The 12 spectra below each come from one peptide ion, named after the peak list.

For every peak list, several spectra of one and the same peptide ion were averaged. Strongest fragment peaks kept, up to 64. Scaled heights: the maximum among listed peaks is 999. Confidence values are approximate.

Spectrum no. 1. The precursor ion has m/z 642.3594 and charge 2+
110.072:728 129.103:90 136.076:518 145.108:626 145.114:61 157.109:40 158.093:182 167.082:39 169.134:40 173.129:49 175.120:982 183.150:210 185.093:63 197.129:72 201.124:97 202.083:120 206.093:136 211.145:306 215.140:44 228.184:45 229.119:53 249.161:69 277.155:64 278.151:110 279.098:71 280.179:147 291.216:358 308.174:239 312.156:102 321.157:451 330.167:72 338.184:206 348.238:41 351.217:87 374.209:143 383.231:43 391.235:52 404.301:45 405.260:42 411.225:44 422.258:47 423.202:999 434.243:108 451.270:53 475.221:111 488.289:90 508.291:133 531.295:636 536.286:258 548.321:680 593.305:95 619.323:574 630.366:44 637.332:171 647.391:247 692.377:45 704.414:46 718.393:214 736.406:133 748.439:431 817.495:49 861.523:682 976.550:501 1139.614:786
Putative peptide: (itraq4)-YDLTVPLYR
How sure: confident, 99%
Competing matches: none in contention
Matched peaks: 136.076 Imm-Y, 145.108 intact tag, 157.109 y1-H2O+, 158.093 y1-NH3+, 169.134 VP-CO internal, 173.129 TV-CO internal, 175.120 y1+, 183.150 PL-CO internal, 197.129 VP internal, 201.124 TV internal, 211.145 PL internal, 215.140 LT internal, 229.119 DL internal, 249.161 LY-CO internal, 277.155 LY internal, 280.179 a1+, 308.174 b1+, 312.156 DLT-H2O internal, 321.157 y2-NH3+, 330.167 DLT internal, 338.184 y2+, 374.209 PLY internal, 422.258 y7-H2O++, 423.202 b2+, 434.243 y3-NH3+, 451.270 y3+, 508.291 a3+, 531.295 y4-NH3+, 536.286 b3+, 548.321 y4+, 619.323 b4-H2O+, 630.366 y5-NH3+, 637.332 b4+, 647.391 y5+, 718.393 b5-H2O+, 736.406 b5+, 748.439 y6+, 861.523 y7+, 976.550 y8+

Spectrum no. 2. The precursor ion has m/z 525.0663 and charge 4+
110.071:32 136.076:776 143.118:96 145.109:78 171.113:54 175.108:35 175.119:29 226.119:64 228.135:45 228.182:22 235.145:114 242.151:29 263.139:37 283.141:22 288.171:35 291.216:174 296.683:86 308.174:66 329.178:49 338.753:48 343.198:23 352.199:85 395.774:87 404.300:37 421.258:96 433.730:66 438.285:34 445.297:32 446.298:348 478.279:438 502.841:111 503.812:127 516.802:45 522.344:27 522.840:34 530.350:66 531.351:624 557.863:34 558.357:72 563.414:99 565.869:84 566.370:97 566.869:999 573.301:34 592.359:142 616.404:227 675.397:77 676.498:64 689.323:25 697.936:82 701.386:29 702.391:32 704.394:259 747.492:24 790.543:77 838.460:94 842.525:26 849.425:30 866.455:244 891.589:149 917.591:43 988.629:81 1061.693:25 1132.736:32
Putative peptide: (itraq4)-YLGPQYVAGITNLK(itraq4)K(itraq4)
How sure: confident, 99%
Competing matches: none in contention
Matched peaks: 136.076 Imm-Y, 143.118 LG-CO internal, 145.109 intact tag, 171.113 LG internal, 226.119 PQ internal, 228.135 NL internal, 235.145 YV-CO internal, 242.151 AGI internal, 263.139 YV internal, 283.141 GPQ internal, 291.216 y1+, 308.174 b1+, 329.178 ITN internal, 338.753 y3++, 343.198 AGIT internal, 395.774 y4++, 421.258 b2+, 446.298 y5++, 478.279 b3+, 502.841 y6++, 522.344 y7-H2O++, 522.840 y7-NH3++, 531.351 y7++, 557.863 y8-H2O++, 558.357 y8-NH3++, 563.414 y2+, 566.869 y8++, 616.404 y9++, 676.498 y3+, 697.936 y10++, 790.543 y4+, 838.460 a6+, 849.425 b6-NH3+, 866.455 b6+, 891.589 y5+, 1061.693 y7+, 1132.736 y8+

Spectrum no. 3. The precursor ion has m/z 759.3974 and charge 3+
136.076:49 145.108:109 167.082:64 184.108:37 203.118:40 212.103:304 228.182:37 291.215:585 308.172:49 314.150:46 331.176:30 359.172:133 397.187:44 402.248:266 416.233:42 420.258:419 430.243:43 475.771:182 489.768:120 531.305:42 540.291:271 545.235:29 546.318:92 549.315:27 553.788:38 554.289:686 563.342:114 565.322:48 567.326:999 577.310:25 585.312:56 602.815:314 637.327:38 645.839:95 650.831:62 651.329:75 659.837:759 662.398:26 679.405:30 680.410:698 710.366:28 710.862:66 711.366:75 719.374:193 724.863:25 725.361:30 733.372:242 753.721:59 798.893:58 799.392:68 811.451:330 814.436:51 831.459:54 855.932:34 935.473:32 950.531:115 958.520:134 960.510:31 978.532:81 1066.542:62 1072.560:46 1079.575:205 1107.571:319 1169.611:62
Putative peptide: (itraq4)-YVRPGGGFEPNFMLFEK(itraq4)
How sure: confident, 99%
Competing matches: none in contention
Matched peaks: 136.076 Imm-Y, 145.108 intact tag, 184.108 PN-CO internal, 212.103 PN internal, 291.215 y1+, 308.172 b1+, 359.172 PNF internal, 402.248 y2-H2O+, 416.233 b7++, 420.258 y2+, 489.768 b8++, 545.235 PGGGFE internal, 546.318 b3-NH3+, 549.315 y3-H2O+, 554.289 b9++, 563.342 b3+, 567.326 y3+, 585.312 y8++, 602.815 b10++, 650.831 b11-H2O++, 651.329 b11-NH3++, 659.837 b11++, 662.398 y4-H2O+, 680.410 y4+, 724.863 b12-NH3++, 725.361 b12-NH3++ 13C, 733.372 b12++, 753.721 prec-NH3+++, 798.893 b13++, 799.392 b13++ 13C, 811.451 y5+, 814.436 b7-NH3+, 831.459 b7+, 935.473 y15++, 950.531 a8+, 958.520 y6+, 960.510 b8-H2O+, 978.532 b8+, 1072.560 y7+, 1079.575 a9+, 1107.571 b9+, 1169.611 y8+

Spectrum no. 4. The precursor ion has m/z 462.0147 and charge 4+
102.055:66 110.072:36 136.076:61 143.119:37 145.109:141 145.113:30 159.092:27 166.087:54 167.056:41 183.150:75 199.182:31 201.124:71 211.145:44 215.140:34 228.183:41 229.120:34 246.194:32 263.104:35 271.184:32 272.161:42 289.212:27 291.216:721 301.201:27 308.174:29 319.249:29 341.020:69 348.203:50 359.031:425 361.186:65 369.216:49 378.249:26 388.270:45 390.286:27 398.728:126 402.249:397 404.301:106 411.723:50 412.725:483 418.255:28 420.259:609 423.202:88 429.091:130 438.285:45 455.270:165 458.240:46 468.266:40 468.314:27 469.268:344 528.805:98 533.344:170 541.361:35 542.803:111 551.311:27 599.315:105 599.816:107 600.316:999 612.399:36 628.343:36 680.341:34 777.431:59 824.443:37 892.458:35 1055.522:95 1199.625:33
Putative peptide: (itraq4)-YDK(itraq4)ELFDLLEK(itraq4)
How sure: confident, 99%
Competing matches: none in contention
Matched peaks: 102.055 Imm-E, 136.076 Imm-Y, 145.109 intact tag, 201.124 DL-CO internal, 229.120 DL internal, 263.104 FD internal, 291.216 y1+, 308.174 b1+, 348.203 b3++, 402.249 y2-H2O+, 412.725 b4++, 420.259 y2+, 423.202 b2+, 469.268 b5++, 533.344 y3+, 542.803 b6++, 600.316 b7++, 824.443 b4+, 1199.625 b7+

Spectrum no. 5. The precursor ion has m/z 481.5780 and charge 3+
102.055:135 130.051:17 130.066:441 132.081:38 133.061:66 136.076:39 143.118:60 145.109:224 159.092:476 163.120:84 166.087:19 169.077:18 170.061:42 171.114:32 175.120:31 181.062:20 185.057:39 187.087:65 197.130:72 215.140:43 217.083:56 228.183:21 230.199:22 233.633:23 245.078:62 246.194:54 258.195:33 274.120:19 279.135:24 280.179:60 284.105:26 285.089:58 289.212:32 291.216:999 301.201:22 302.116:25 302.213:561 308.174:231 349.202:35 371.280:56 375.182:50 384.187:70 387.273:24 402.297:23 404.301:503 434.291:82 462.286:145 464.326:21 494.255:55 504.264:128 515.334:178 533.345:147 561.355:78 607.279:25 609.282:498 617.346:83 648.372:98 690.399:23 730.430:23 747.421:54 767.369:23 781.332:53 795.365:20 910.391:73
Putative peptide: (itraq4)-YWDWDELK(itraq4)
How sure: confident, 99%
Competing matches: none in contention
Matched peaks: 102.055 Imm-E, 136.076 Imm-Y, 145.109 intact tag, 159.092 Imm-W, 217.083 DE-CO internal, 245.078 DE internal, 274.120 WD-CO internal, 280.179 a1+, 291.216 y1+, 302.116 WD internal, 308.174 b1+, 387.273 y2-NH3+, 404.301 y2+, 494.255 b2+, 515.334 y3-H2O+, 533.345 y3+, 609.282 b3+, 648.372 y4+, 767.369 a4+, 795.365 b4+, 910.391 b5+

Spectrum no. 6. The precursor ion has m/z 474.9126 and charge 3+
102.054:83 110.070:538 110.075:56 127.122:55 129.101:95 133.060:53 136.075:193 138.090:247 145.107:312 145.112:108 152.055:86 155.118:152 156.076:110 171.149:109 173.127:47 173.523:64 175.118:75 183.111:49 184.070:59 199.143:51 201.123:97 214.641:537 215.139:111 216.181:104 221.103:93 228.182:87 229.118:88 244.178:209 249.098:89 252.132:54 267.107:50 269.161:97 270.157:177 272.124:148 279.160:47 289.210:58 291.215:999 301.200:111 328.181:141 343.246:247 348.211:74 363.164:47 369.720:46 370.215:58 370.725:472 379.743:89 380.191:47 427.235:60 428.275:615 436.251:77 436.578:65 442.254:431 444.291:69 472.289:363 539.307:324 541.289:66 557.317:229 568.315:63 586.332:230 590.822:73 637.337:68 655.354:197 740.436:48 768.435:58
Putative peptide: (itraq4)-VVENS(ph)IEHK(itraq4)
How sure: confident, 99%
Competing matches: none in contention
Matched peaks: 102.054 Imm-E, 110.070 Imm-H, 145.107 intact tag, 201.123 VE-CO internal, 214.641 y2++, 215.139 y2++ 13C, 216.181 a1+, 229.118 VE internal, 244.178 b1+, 249.098 EH-H2O internal, 267.107 EH internal, 270.157 y3-H2O++, 279.160 y3++, 291.215 y1+, 343.246 b2+, 370.215 y5-H3PO4++, 380.191 IEH internal, 427.235 y6-H3PO4++, 428.275 y2+, 442.254 prec-H3PO4+++, 444.291 a3+, 472.289 b3+, 539.307 y3-H2O+, 541.289 y8-H3PO4++, 557.317 y3+, 586.332 b4+, 655.354 b5-H3PO4+, 768.435 b6-H3PO4+

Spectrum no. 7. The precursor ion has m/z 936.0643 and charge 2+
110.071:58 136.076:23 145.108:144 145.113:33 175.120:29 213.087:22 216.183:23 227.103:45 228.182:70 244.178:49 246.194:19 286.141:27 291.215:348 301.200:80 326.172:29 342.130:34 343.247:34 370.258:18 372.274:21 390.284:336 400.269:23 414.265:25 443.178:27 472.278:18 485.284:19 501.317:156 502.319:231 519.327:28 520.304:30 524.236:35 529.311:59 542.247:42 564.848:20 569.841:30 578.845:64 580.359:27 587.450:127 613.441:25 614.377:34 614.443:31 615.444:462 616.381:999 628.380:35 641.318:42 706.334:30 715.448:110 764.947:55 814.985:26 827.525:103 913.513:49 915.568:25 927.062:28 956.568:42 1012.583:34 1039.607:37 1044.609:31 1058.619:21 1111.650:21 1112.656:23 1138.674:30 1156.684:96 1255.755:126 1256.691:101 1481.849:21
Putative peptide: (itraq4)-VVK(itraq4)PDETVVPEVK(itraq4)
How sure: confident, 99%
Competing matches: none in contention
Matched peaks: 145.108 intact tag, 213.087 PD internal, 216.183 a1+, 227.103 PE internal, 244.178 b1+, 291.215 y1+, 326.172 VPE internal, 342.130 PDE internal, 343.247 b2+, 370.258 K(itraq4)P internal, 372.274 y2-H2O+, 390.284 y2+, 443.178 PDET internal, 485.284 K(itraq4)PD internal, 501.317 y3-H2O+, 519.327 y3+, 520.304 b7-H2O++, 529.311 b7++, 542.247 PDETV internal, 569.841 b8-H2O++, 578.845 b8++, 587.450 a3+, 615.444 b3+, 616.381 y4+, 628.380 b9++, 641.318 PDETVV internal, 715.448 y5+, 764.947 y11++, 827.525 b5+, 915.568 y7+, 927.062 prec-H2O++, 956.568 b6+, 1039.607 b7-H2O+, 1044.609 y8+, 1138.674 b8-H2O+, 1156.684 b8+, 1255.755 b9+, 1256.691 y10+, 1481.849 b11+

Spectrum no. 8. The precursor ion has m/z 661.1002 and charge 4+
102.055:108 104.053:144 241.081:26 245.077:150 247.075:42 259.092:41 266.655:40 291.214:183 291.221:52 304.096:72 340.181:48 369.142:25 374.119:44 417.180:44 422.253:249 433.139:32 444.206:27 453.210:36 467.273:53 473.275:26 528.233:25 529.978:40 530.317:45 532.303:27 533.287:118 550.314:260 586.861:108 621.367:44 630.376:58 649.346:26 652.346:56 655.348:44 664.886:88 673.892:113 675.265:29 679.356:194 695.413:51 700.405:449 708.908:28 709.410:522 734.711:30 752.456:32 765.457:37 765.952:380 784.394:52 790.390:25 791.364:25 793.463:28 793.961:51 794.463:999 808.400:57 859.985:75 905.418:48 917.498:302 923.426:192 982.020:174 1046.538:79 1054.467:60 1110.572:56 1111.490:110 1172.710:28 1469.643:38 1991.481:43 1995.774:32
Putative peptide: (itraq4)-VESLK(itraq4)DVLSSALGMDEEQMK(itraq4)
How sure: confident, 99%
Competing matches: none in contention
Matched peaks: 102.055 Imm-E, 104.053 Imm-M, 241.081 EE-H2O internal, 245.077 DE internal, 247.075 MD internal, 259.092 EE internal, 291.214 y1+, 304.096 GMD internal, 340.181 y4++, 374.119 DEE internal, 417.180 LGMD internal, 422.253 y2+, 433.139 GMDE internal, 453.210 y6-H2O++, 530.317 b7++, 532.303 y3-H2O+, 533.287 y3-NH3+, 550.314 y3+, 586.861 b8++, 621.367 b9-H2O++, 630.376 b9++, 664.886 b10-H2O++, 673.892 b10++, 679.356 y4+, 700.405 b11-H2O++, 709.410 b11++, 765.952 b12++, 790.390 y5-H2O+, 794.463 b13++, 808.400 y5+, 859.985 b14++, 905.418 y6-H2O+, 917.498 b15++, 923.426 y6+, 982.020 b16++, 1046.538 b17++, 1054.467 y7+, 1110.572 b18++, 1111.490 y8+, 1172.710 b8+

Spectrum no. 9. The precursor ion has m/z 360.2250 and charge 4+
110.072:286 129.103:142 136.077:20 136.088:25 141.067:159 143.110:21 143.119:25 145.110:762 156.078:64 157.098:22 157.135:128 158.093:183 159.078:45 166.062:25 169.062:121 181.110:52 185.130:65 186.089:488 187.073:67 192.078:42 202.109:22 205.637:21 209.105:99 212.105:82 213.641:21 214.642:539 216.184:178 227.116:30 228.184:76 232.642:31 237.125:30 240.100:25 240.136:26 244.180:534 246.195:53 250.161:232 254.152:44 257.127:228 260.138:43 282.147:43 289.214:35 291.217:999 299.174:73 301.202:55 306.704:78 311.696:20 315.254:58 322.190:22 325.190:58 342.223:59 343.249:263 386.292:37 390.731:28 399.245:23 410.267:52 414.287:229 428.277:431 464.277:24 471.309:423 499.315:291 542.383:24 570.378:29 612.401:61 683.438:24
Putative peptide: (itraq4)-VVAGVANALAHK(itraq4)
How sure: confident, 99%
Competing matches: none in contention
Matched peaks: 110.072 Imm-H, 129.103 GV-CO internal, 145.110 intact tag, 157.098 GV internal, 157.135 AL-CO internal, 158.093 AN-CO internal, 181.110 AH-CO internal, 185.130 AL internal, 186.089 AN internal, 209.105 AH internal, 214.642 y2++, 216.184 a1+, 244.180 b1+, 250.161 y3++, 257.127 ANA internal, 291.217 y1+, 299.174 NAL internal, 306.704 y4++, 315.254 a2+, 322.190 LAH internal, 342.223 y5++, 343.249 b2+, 386.292 a3+, 390.731 y6-NH3++, 399.245 y6++, 410.267 y2-H2O+, 414.287 b3+, 428.277 y2+, 471.309 b4+, 499.315 y3+, 542.383 a5+, 570.378 b5+, 612.401 y4+, 683.438 y5+

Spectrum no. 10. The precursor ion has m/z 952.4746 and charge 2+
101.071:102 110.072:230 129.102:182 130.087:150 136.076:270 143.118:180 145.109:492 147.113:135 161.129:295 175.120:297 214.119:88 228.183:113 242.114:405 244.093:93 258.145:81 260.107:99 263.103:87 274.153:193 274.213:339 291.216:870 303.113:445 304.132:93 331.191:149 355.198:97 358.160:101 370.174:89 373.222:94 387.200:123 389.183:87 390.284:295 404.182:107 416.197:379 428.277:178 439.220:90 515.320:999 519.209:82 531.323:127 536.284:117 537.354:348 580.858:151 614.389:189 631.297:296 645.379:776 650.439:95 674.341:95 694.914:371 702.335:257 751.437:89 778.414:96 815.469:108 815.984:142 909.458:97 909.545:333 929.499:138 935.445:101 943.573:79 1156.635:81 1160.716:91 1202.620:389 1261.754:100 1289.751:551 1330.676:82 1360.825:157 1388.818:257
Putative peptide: (itraq4)-WENGAPYQLSNLPDR
How sure: probable, 90%
Competing matches: none in contention
Matched peaks: 101.071 Imm-Q, 136.076 Imm-Y, 145.109 intact tag, 175.120 y1+, 331.191 b1+, 370.174 y3-NH3+, 387.200 y3+, 631.297 b4+, 674.341 a5+, 702.335 b5+, 1202.620 y10+, 1330.676 y12+

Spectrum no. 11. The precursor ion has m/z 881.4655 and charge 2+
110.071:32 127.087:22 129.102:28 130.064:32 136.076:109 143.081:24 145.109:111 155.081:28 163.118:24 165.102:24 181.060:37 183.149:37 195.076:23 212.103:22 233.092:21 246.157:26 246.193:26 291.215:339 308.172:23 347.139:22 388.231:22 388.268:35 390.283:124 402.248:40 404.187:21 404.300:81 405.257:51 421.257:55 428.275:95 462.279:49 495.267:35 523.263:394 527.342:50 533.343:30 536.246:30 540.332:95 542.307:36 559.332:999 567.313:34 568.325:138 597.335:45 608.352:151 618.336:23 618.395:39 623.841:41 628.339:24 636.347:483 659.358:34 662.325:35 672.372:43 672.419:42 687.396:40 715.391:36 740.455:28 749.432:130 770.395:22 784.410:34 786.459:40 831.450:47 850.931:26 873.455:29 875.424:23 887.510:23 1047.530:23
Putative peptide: (itraq4)-YLFFC(cam)TNIPGNK(itraq4)
How sure: confident, 99%
Competing matches: none in contention
Matched peaks: 127.087 PG-CO internal, 136.076 Imm-Y, 145.109 intact tag, 155.081 PG internal, 291.215 y1+, 308.172 b1+, 388.231 y2-NH3+, 405.257 y2+, 421.257 b2+, 462.279 y3+, 540.332 a3+, 542.307 y4-NH3+, 559.332 y4+, 568.325 b3+, 672.419 y5+, 687.396 a4+, 715.391 b4+, 786.459 y6+, 875.424 b5+, 887.510 y7+, 1047.530 y8+

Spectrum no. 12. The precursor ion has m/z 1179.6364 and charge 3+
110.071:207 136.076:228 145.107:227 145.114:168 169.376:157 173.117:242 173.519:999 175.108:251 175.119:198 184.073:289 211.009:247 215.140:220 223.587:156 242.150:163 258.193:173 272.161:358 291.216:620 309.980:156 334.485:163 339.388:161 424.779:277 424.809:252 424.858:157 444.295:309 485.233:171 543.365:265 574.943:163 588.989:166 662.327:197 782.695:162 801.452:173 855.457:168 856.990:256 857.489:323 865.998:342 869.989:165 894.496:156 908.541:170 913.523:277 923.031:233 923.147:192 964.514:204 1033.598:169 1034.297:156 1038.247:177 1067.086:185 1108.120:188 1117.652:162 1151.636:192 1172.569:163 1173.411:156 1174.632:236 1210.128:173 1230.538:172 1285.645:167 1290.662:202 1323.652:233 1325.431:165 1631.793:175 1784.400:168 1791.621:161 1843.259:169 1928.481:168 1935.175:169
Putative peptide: (itraq4)-VSIVEEIEK(itraq4)VTNTILEQPFDSNETIEK(itraq4)
How sure: probable, 90%
Competing matches: none in contention
Matched peaks: 145.107 intact tag, 291.216 y1+, 444.295 b3+, 543.365 b4+, 662.327 y10++, 801.452 b6+, 856.990 b13-H2O++, 857.489 b13-NH3++, 865.998 b13++, 913.523 b14-H2O++, 964.514 y7+, 1323.652 y10+

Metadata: The origin of the sample is Plasmodium falciparum. Fragmentation: HCD.